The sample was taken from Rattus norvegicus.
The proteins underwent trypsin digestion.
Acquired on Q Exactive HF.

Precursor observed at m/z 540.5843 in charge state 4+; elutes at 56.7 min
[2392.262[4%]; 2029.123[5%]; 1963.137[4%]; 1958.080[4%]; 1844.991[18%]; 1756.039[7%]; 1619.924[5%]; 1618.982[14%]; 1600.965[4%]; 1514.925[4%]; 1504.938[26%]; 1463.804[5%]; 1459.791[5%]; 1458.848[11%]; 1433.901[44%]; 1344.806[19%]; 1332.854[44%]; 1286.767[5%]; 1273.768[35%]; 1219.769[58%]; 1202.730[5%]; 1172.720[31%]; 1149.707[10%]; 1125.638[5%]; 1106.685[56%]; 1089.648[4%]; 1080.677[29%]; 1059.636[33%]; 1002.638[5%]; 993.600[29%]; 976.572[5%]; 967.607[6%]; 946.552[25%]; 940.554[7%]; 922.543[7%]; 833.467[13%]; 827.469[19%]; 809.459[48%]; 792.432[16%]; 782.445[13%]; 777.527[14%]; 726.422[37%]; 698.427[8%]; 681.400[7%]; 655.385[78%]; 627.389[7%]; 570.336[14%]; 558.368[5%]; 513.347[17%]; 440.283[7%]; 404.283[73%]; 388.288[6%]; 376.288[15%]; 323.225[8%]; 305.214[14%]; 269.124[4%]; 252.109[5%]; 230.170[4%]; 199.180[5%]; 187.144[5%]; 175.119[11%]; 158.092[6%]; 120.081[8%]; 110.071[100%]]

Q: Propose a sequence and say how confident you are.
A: (+304.21)-VHNATLILSEGLK(+304.21)R
Assignment confidence: secure, 99%
Runners-up: -

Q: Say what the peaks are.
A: immonium H at 110.07 | b3+ at 655.39 | b1+ at 404.28 | y8+ at 1219.77 | y7+ at 1106.69 | b5-H2O+ at 809.46 | y10+ at 1433.90 | y9+ at 1332.85 | b4+ at 726.42 | y6+ at 993.60 | y11+ at 1504.94 | b5+ at 827.47 | a2+ at 513.35 | a1+ at 376.29 | y12+ at 1618.98 | whole tag at 305.21 | y4+ at 777.53 | y1+ at 175.12 | a4+ at 698.43 | b6+ at 940.55 | b6-H2O+ at 922.54 | y13+ at 1756.04 | y1-NH3+ at 158.09 | y6-NH3+ at 976.57 | internal-HN at 252.11 | y12-H2O+ at 1600.97

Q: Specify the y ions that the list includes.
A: y1, y4, y6, y7, y8, y9, y10, y11, y12 and y13.

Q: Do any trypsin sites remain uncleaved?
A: The enzyme failed to cut after K13, giving a count of 1.

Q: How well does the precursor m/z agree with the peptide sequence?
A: The m/z calculates to 540.5844, so the error is -0.1 ppm.